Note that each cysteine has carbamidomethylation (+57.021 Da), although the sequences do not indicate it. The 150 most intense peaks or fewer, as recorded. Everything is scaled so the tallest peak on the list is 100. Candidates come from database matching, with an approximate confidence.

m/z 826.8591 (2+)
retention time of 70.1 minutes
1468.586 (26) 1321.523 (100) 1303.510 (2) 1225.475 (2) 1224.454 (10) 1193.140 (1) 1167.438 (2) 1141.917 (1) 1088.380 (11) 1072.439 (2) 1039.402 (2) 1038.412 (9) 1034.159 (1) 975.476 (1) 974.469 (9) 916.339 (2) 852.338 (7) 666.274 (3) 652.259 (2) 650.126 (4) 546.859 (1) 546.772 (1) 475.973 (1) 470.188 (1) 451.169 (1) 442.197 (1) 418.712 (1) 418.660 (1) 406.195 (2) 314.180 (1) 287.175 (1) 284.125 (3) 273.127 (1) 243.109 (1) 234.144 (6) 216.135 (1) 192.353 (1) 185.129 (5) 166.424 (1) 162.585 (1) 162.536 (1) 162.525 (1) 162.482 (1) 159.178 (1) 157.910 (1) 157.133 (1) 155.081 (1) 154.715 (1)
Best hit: LAFPGEGEGEMEGDSK (confidence 0.99)
Molecular formula: C69H105N17O28S; Monoisotopic mass: 1651.7036 Da; Mass error: +0.0 ppm; Matched intensity: 78%; Bond coverage: 9 of 15; From protein: Phosphatidate cytidylyltransferase (LOC113077852, A0A6P6NCG1); Position in protein: 29-44; Observed mass: 1651.704 Da
Fragment annotation:
- int. PG, 155.08
- a2, 157.13
- b2, 185.13
- y2-H2O, 216.14
- y2, 234.14
- int. PGE, 284.13
- b3-H2O, 314.18
- y4, 406.20
- int. PGEGE, 470.19
- y13-H2O++, 652.26
- y6, 666.27
- y8, 852.34
- y10, 1038.41
- y11, 1167.44
- y12, 1224.45
- y13-H2O, 1303.51
- y13, 1321.52
- y14, 1468.59

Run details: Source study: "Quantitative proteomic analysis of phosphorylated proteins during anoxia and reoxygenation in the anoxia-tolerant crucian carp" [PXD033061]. Sample source (organism): Carassius carassius. Conditions of this sample: material: brain; extract: phosphopeptides (TiO2 enrichment). Cleavage enzyme: trypsin. The mass spectrometer was Q Exactive.